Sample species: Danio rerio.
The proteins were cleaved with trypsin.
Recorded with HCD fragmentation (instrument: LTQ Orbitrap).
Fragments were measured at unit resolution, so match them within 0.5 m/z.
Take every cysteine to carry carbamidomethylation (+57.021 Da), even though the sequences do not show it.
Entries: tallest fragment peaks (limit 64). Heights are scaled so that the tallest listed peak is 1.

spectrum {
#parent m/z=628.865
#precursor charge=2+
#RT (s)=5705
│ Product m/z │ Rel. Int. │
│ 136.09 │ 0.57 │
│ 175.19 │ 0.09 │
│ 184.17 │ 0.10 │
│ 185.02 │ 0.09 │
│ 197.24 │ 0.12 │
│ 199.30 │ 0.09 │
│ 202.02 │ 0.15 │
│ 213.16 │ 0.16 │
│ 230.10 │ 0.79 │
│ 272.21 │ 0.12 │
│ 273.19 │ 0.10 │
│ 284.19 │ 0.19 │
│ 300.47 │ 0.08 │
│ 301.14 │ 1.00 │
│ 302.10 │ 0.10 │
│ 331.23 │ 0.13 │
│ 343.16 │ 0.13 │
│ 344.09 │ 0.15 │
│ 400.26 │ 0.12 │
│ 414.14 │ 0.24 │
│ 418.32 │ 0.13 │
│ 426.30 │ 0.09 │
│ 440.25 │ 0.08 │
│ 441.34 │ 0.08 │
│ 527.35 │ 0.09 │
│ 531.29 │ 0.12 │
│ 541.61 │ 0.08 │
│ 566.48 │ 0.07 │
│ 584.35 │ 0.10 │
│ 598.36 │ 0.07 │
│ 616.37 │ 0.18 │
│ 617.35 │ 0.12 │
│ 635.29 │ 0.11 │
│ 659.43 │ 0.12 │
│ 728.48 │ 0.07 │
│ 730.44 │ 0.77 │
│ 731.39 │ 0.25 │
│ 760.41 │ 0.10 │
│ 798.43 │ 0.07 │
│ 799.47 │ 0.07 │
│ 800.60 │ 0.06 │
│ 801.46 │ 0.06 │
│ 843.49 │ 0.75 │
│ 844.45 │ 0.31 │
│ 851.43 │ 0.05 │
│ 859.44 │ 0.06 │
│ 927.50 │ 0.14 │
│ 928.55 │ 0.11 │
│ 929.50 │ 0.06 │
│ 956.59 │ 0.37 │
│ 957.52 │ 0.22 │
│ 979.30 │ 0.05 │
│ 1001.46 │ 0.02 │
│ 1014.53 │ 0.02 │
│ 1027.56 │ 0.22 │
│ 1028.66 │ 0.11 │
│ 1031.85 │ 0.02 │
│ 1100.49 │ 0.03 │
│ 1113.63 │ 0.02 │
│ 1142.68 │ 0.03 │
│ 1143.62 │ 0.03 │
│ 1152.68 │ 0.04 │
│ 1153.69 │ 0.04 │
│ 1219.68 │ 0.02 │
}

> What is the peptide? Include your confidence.
NDALIAQLSALK
Confidence in the match: 99%

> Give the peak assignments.
y3 = 331.23 | y4 = 418.32 | y5 = 531.29 | y6 = 659.43 | y7 = 730.44 | y8 = 843.49 | y9 = 956.59 | y10 = 1027.56 | y11 = 1142.68 | b2 = 230.10 | b3 = 301.14 | b4 = 414.14 | b5 = 527.35 | b6 = 598.36 | y4-H2O = 400.26 | b2-NH3 = 213.16 | b3-NH3 = 284.19 | a2 = 202.02 | y7 isotope = 731.39 | y8 isotope = 844.45 | y9 isotope = 957.52 | y10 isotope = 1028.66 | y11 isotope = 1143.62

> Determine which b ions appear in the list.
b2, b3, b4, b5 and b6.

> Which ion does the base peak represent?
Ion b3 is the peak at m/z 301.14: the first 3 residues (NDA), charge 1+.

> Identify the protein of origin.
UDP-glucuronosyltransferase (ugt2a4, B8JMA7), residues 132 to 143.

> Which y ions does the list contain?
y3, y4, y5, y6, y7, y8, y9, y10 and y11.